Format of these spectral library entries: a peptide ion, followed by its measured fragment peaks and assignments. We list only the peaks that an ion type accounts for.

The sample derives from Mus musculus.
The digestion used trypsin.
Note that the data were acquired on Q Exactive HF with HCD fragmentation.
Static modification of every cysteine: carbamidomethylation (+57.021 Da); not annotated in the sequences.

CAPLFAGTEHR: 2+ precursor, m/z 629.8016
133.043 (9.0)(a(1)) 175.119 (27.5)(y(1)) 183.150 (52.1)(int(PL-CO)) 204.081 (76.6)(a(2)) 211.145 (39.7)(int(PL)) 232.076 (36.1)(b(2))
312.178 (21.5)(y(2)) 329.128 (17.1)(b(3)) 358.214 (15.2)(int(PLF)) 514.271 (56.5)(y(9)^2) 599.291 (42.8)(y(5)) 670.329 (52.2)(y(6))
817.396 (96.5)(y(7)) 930.485 (24.2)(y(8)) 1027.533 (100.0)(y(9))
Conf.: confident, 99%

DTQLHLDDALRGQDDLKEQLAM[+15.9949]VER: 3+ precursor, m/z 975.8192
327.129 (41.5)(b(3)-H2O) 345.139 (57.1)(b(3)) 458.222 (25.5)(b(4)) 567.289 (28.9)(a(5)) 595.282 (54.7)(b(5)) 616.839 (18.8)(y(10)^2)
621.304 (21.2)(y(5)) 708.366 (30.6)(b(6)) 789.868 (21.5)(b(14)^2) 823.403 (49.6)(b(7)) 824.395 (24.0)(y(14)^2) 847.396 (44.1)(b(15)^2)
862.443 (22.3)(y(7)) 927.483 (19.2)(y(8)-CH4SO) 938.427 (41.3)(b(8)) 954.484 (100.0)(precursor-CH4SO^3) 962.521 (32.0)(y(17)-CH4SO^2) 967.978 (21.7)(b(17)^2)
969.817 (22.4)(precursor-H2O^3) 970.146 (44.5)(precursor-NH3^3) 991.485 (34.0)(y(8)) 994.514 (31.7)(y(17)^2) 1052.039 (20.1)(y(18)^2) 1109.553 (31.5)(y(19)^2)
1166.089 (54.1)(y(20)^2) 1168.660 (19.7)(y(10)-CH4SO) 1202.613 (36.7)(y(21)-CH4SO^2) 1232.669 (29.9)(y(10)) 1234.619 (70.6)(y(21)^2) 1347.685 (24.3)(y(11))
Conf.: confident, 99%